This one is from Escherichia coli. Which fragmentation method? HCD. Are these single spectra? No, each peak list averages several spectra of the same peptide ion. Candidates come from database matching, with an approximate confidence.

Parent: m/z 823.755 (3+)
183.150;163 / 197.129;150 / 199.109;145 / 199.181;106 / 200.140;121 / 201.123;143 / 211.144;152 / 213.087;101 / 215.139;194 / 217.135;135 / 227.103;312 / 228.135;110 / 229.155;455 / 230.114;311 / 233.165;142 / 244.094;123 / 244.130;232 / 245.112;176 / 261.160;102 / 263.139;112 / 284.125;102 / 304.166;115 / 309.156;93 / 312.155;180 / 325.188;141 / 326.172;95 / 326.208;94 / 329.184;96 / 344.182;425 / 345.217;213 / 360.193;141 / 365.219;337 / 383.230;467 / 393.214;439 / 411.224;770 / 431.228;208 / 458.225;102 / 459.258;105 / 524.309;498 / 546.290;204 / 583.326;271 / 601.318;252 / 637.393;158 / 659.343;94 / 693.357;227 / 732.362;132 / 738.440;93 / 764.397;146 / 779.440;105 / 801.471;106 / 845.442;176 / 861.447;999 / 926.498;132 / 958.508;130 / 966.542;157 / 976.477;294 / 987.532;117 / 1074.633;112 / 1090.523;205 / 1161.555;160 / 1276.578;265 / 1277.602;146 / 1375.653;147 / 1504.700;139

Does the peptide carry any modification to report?
Yes - cyclisation to pyroglutamate on E1.

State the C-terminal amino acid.
It is lysine (K).

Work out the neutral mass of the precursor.
2468.243 Da, the result of (m/z minus 1.00728) times 3.

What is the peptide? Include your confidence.
E(pyro)ISVLLTQVEVDANDPAFSNPTK [very high]

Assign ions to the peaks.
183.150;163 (?) / 197.129;150 (a2) / 199.109;145 (internal PT) / 199.181;106 (?) / 200.140;121 (internal QV-CO) / 201.123;143 (internal IS) / 211.144;152 (?) / 213.087;101 (internal DP) / 215.139;194 (internal LT) / 217.135;135 (?) / 227.103;312 (?) / 228.135;110 (internal QV) / 229.155;455 (?) / 230.114;311 (internal TQ) / 233.165;142 (?) / 244.094;123 (?) / 244.130;232 (?) / 245.112;176 (?) / 261.160;102 (?) / 263.139;112 (?) / 284.125;102 (internal DPA) / 304.166;115 (?) / 309.156;93 (?) / 312.155;180 (b3) / 325.188;141 (?) / 326.172;95 (?) / 326.208;94 (?) / 329.184;96 (internal TQV) / 344.182;425 (?) / 345.217;213 (y3) / 360.193;141 (?) / 365.219;337 (?) / 383.230;467 (a4) / 393.214;439 (b4-H2O) / 411.224;770 (b4) / 431.228;208 (y8++) / 458.225;102 (internal TQVE) / 459.258;105 (y4) / 524.309;498 (b5) / 546.290;204 (y5) / 583.326;271 (?) / 601.318;252 (?) / 637.393;158 (b6) / 659.343;94 (?) / 693.357;227 (y6) / 732.362;132 (?) / 738.440;93 (b7) / 764.397;146 (y7) / 779.440;105 (?) / 801.471;106 (?) / 845.442;176 (?) / 861.447;999 (y8) / 926.498;132 (?) / 958.508;130 (?) / 966.542;157 (?) / 976.477;294 (y9) / 987.532;117 (?) / 1074.633;112 (?) / 1090.523;205 (y10) / 1161.555;160 (y11) / 1276.578;265 (y12) / 1277.602;146 (y12 iso1) / 1375.653;147 (y13) / 1504.700;139 (y14)

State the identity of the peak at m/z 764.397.
The annotation at m/z 764.397 is y7, which stands for the last 7 residues (AFSNPTK), charge 1+.

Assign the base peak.
m/z 861.447 is assigned as y8, that is, the last 8 residues (PAFSNPTK), charge 1+.

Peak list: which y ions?
y3, y4, y5, y6, y7, y8, y9, y10, y11, y12, y13 and y14.

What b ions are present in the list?
b3, b4, b5, b6 and b7.